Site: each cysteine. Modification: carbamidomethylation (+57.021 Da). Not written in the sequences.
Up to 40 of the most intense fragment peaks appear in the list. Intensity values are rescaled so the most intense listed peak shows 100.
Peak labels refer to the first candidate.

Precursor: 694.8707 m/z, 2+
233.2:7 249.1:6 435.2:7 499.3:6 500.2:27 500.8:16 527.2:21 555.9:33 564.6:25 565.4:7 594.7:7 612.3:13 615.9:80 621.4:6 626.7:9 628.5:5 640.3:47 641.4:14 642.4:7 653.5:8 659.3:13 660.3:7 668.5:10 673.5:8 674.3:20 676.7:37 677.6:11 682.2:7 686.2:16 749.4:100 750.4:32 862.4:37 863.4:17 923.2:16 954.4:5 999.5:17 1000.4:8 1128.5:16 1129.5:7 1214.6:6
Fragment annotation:
435.2,y3
749.4,y6
862.4,y7
999.5,y8
500.2,y8 2+
1128.5,y9
564.6,y9 2+
621.4,y10 2+
527.2,b4
640.3,b5
954.4,b8
1214.6,b10
674.3,y5-H2O
555.9,y9-H2O 2+
233.2,a2
499.3,a4
612.3,a5 or y10-H2O 2+
686.2,p-H2O 2+
641.4,b5 M+1
750.4,y6 M+1
863.4,y7 M+1
1000.4,y8 M+1
1129.5,y9 M+1
Assignment: FIEHIGQEFLR (confidence 99%)
PTMs: none | Formula: C65H97N17O17 | Share of listed intensity explained: 66% | Backbone bonds with an ion: 7 of 10 | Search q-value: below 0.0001 | Observed mass: 1387.727 Da | Order not shown by the fragments: G6-E8, F9-L10

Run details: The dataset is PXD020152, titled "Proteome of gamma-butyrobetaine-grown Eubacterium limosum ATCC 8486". The analysed material came from Eubacterium limosum. Sample details: strain: ATCC 8486; genome: CP019962.1; material: cells; treatment: gamma-butyrobetaine as growth substrate; dose: 50 mM; medium: defined anaerobic low salt medium. The sample was digested using trypsin. Recorded on Orbitrap Fusion. Fragment m/z values are accurate only to about 0.5.